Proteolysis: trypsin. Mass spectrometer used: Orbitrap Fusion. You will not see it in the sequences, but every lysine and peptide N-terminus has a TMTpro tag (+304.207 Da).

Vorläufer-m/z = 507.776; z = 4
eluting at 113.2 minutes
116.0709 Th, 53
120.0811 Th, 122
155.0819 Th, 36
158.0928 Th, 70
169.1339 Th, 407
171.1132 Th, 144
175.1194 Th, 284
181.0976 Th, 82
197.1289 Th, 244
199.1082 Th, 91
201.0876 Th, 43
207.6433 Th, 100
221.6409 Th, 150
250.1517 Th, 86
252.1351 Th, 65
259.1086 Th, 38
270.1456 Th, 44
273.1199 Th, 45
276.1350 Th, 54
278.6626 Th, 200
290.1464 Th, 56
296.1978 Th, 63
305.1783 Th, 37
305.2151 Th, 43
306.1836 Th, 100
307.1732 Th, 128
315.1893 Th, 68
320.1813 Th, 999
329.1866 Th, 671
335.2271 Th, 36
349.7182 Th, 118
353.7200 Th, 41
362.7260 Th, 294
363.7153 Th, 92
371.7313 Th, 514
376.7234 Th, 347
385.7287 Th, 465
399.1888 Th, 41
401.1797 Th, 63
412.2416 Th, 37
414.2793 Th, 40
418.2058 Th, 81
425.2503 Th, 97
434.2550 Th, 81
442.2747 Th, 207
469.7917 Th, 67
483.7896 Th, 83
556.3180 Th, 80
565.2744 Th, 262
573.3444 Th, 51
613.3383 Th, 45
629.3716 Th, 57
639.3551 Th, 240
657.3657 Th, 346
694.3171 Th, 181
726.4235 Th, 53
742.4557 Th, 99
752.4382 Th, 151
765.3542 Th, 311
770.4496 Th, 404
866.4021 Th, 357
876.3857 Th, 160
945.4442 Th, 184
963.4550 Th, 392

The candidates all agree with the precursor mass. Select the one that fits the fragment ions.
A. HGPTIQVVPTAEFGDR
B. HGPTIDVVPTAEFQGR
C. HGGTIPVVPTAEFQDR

Answer: C (HGGTIPVVPTAEFQDR). Count of matched b and y ions: 6 for A, 4 for B and 19 for C.

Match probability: 99%
Fragment assignments: 120.0811 (imm(F)), 158.0928 (y1-NH3), 169.1339 (internal-PV-CO), 171.1132 (internal-PT-CO), 175.1194 (y1), 181.0976 (internal-PT-H2O), 197.1289 (internal-PV), 199.1082 (internal-PT), 201.0876 (internal-AE), 221.6409 (b1++), 250.1517 (b2++), 252.1351 (internal-PTA-H2O), 270.1456 (internal-PTA), 273.1199 (y2-NH3), 276.1350 (internal-FQ), 278.6626 (b3++), 290.1464 (y2), 296.1978 (internal-PVV), 305.2151 (tag ion), 320.1813 (b4-H2O++), 329.1866 (b4++), 376.7234 (b5-H2O++), 385.7287 (b5++), 399.1888 (internal-PTAE), 401.1797 (y3-NH3), 414.2793 (a1), 418.2058 (y3), 425.2503 (b6-H2O++), 434.2550 (b6++), 442.2747 (b1), 483.7896 (b7++), 556.3180 (b3), 565.2744 (y4), 629.3716 (a4), 639.3551 (b4-H2O), 657.3657 (b4), 694.3171 (y5), 742.4557 (a5), 752.4382 (b5-H2O), 765.3542 (y6), 770.4496 (b5), 866.4021 (y7), 945.4442 (y8-H2O), 963.4550 (y8)